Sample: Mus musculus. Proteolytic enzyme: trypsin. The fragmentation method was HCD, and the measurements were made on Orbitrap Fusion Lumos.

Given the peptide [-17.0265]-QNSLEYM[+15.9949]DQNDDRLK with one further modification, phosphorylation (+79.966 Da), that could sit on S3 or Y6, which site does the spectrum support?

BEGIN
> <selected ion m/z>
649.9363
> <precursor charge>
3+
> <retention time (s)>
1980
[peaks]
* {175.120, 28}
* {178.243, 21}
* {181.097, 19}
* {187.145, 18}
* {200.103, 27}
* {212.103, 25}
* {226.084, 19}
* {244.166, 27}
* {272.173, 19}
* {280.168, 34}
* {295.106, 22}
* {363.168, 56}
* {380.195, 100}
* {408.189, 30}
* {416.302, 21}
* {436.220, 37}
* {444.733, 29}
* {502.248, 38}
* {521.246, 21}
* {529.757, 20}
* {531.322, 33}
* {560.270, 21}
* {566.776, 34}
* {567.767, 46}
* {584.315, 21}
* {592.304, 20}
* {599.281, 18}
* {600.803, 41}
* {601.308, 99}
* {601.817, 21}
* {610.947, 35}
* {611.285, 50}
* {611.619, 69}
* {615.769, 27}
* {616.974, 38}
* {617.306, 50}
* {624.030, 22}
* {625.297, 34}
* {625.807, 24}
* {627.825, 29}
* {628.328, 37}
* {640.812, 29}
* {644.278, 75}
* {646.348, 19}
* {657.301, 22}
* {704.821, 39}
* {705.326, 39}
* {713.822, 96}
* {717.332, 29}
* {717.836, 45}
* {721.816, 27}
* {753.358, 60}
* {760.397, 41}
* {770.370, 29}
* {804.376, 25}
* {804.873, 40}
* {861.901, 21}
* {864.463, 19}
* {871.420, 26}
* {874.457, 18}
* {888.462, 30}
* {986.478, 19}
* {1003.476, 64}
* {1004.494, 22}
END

Compatible with y10++ at 657.301 and y11++ at 721.816: S3. Not compatible: Y6. It is on S3, making the peptide [-17.0265]-QNS[+79.9663]LEYM[+15.9949]DQNDDRLK.

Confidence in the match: 99%
Peak annotations: 226.084 b2, 295.106 b3-H3PO4, 408.189 b4-H3PO4, 416.302 y3, 436.220 y7-NH3++, 444.733 y7++, 502.248 y8++, 531.322 y4, 625.297 y10-CH4SO++, 646.348 y5, 657.301 y10++, 721.816 y11++, 760.397 y6, 871.420 y7-NH3, 888.462 y7, 986.478 y8-NH3, 1003.476 y8